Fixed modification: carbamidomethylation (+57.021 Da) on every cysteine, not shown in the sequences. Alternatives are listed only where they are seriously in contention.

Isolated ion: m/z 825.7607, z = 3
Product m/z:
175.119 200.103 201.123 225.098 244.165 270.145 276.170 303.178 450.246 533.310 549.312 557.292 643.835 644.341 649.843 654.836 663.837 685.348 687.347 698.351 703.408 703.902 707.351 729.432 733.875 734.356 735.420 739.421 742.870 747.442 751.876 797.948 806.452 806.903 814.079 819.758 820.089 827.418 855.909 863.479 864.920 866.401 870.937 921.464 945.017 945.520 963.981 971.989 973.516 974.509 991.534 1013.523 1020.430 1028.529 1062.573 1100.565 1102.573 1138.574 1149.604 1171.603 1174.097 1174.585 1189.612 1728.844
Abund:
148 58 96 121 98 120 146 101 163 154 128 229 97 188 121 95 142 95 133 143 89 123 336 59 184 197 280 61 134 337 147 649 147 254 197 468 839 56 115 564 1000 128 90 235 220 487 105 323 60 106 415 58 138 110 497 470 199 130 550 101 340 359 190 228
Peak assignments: 175.119 y1 +R, 303.178 y2 +Q, 450.246 y3 +F, 549.312 y4 +V, 735.420 y6 +SV, 806.452 y7 +A, 863.479 y8 +G, 991.534 y9 +Q, 1062.573 y10 +A, 1149.604 y11 +S, 643.835 y12++ +H, 687.347 y13++ +S, 751.876 y14++ +E, 1728.844 y16 +PE, 864.920 y16++, 921.464 y17++ +L, 971.989 y18++ +T, 1028.529 y19++ +L, 1100.565 y21++ +GS, 1174.097 y22++ +F, 276.170 b2 +KF, 533.310 b5 +GSL, 747.442 b7 +TL, 1102.573 b10 +PEE, 1189.612 b11 +S, 663.837 b12++ +H, 707.351 b13++ +S, 742.870 b14++ +A, 806.903 b15++ +Q, 870.937 b17++ +GA, 963.981 b19++ +SV, 1013.523 b20++ +V, 973.516 y9-H2O, 974.509 y9-NH3, 855.909 y16-H2O++, 729.432 b7-H2O, 1171.603 b11-H2O, 654.836 b12-H2O++, 698.351 b13-H2O++, 733.875 b14-H2O++, 734.356 b14-NH3++, 819.758 precursor-H2O+++, 820.089 precursor-NH3+++, 200.103 int AQ, 201.123 int SL, 225.098 int SH
Rank 1: KFGSLTLPEESHSAQGASVVFQR
Estimated probability: 99%
Modifications: none
Precursor error: +2.0 ppm
Share of listed intensity explained: 76%
Taxon: Mus musculus
Stretches of unproven order: G3-S4, P8-E9, S18-V19

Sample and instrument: The sample comes from Mus musculus. Enzyme: trypsin. For these measurements the instrument was Q Exactive and fragmentation was done by HCD.